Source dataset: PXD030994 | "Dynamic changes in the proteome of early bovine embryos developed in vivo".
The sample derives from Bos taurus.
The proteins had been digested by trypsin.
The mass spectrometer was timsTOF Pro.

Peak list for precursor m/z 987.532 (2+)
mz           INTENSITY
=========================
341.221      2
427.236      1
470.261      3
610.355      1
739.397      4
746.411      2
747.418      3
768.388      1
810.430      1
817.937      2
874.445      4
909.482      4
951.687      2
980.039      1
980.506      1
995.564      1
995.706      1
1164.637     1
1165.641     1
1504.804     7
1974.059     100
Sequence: IINEPTAAAIAYGLDRTGK
Certainty: probable, 90%
Competing matches: none found
Calculated monoisotopic mass: 1973.0582 Da
Share of listed intensity explained: 91%
Order not shown by the fragments: P5-A7, A9-I10, G13-K19
Identified fragments:
mz,ion
1974.06,precursor
1504.80,y15
739.40,b7
874.45,y17 2+
909.48,y8
470.26,b4
341.22,b3
746.41,y7
1165.64,y11 isotope
810.43,b8
980.51,y9
1164.64,y11